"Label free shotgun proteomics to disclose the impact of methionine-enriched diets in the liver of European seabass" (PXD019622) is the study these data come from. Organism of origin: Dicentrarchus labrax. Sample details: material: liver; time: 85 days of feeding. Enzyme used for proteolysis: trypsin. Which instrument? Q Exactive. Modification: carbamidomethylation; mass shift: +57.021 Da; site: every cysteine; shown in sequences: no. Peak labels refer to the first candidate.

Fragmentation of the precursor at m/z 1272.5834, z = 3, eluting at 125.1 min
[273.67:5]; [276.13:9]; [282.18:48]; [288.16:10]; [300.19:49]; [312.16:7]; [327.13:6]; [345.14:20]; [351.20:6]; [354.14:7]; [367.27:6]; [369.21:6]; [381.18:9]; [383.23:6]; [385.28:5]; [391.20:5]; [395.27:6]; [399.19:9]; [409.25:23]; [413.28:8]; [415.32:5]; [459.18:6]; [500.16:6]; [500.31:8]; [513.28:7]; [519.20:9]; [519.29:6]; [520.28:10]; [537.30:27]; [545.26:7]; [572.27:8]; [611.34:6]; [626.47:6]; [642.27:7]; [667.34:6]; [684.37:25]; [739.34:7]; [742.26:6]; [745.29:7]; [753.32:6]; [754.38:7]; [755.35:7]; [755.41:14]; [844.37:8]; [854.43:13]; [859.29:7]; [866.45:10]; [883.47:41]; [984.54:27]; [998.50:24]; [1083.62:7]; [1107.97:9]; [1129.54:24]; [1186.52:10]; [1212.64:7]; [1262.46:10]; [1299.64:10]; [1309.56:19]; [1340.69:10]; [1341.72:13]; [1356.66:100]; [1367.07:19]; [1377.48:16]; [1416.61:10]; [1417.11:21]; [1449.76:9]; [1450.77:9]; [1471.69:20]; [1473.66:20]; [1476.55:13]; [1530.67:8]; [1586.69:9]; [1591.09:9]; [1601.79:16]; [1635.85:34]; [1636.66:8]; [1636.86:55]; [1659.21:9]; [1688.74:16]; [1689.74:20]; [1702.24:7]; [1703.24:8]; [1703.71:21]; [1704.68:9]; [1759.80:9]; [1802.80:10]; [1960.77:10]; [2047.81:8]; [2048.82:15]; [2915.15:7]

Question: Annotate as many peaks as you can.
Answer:
int FQ: 276.13
b3-H2O: 282.18
int SLS: 288.16
b3: 300.19
int SEQ-H2O: 327.13
int SEQ: 345.14
a4: 385.28
int QYV: 391.20
b4-H2O: 395.27
y3: 409.25
b4: 413.28
int SEQN: 459.18
b5: 500.31
int DCSR: 519.20
y4-H2O: 519.29
y4-NH3: 520.28
y4: 537.30
b6-H2O: 611.34
y5-NH3: 667.34
y5: 684.37
y6: 755.41
b8-NH3: 854.43
y7-NH3: 866.45
y7: 883.47
b9: 984.54
y8: 998.50
b10: 1083.62
y20^2: 1107.97
y9: 1129.54
y11: 1299.64
y23^2: 1309.56
y12: 1356.66
y24^2: 1367.07
y25^2: 1416.61
y25^2 isotope: 1417.11
y13: 1471.69
b14: 1601.79
y15: 1688.74
y15 isotope: 1689.74
y30^2: 1702.24

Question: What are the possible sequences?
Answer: LVSLSEQNLVDCSRPEGNEGCN(deam)GGLMDQAFQYVK
Certainty: 99%

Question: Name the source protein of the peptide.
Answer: Cathepsin La (A0A8C4NVS4), residues 164 to 197 (not unique: other genes encoding it, 2).

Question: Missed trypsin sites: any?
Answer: No, none.

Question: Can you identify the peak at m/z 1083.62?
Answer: m/z 1083.62 is due to b10, that is, the first 10 residues (LVSLSEQNLV), charge 1+.

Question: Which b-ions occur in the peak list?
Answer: b3, b4, b5, b9, b10 and b14.